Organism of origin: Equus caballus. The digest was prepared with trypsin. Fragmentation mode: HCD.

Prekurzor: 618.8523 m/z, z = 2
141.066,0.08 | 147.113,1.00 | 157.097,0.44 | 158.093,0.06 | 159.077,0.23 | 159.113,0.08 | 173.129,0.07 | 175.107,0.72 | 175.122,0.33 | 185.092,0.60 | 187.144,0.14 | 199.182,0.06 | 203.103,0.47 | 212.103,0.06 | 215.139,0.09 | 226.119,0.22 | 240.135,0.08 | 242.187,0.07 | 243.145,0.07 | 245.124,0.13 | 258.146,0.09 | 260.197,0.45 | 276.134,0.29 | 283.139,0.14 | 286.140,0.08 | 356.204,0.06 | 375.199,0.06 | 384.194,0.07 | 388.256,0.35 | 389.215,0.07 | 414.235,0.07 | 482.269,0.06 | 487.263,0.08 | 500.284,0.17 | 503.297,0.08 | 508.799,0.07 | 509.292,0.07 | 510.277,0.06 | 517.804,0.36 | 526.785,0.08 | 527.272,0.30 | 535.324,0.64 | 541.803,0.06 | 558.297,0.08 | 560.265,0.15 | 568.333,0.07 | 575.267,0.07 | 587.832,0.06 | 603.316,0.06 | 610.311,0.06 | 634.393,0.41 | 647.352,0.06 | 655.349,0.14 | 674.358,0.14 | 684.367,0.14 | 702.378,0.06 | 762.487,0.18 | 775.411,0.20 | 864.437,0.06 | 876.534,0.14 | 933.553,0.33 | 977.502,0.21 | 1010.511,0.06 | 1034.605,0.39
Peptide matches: {"TTTGNKVFGALK": 0.99}
Mods: none | Formula: C55H93N15O17 | Calculated mass: 1235.6874 Da | Error: +2.1 ppm | Bond coverage: 10 of 11 | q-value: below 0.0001 | Order taken from the database: G9-A10
Labelled peaks: 147.113 [y1], 175.107 [a2], 535.324 [y5], 185.092 [b2-18], 203.103 [b2], 260.197 [y2], 634.393 [y6], 1034.605 [y10], 517.804 [y10(2+)], 388.256 [y4], 933.553 [y9], 276.134 [internal-FGA], 159.077 [internal-TG], 977.502 [b10], 762.487 [y7], 876.534 [y8], 684.367 [b7-18], 141.066 [internal-TG-18], 286.140 [b3-18], 509.292 [y10-17(2+)], 242.187 [y2-18], 243.145 [internal-NK], 508.799 [y10-18(2+)], 568.333 [y11(2+)], 603.316 [b6], 702.378 [b7]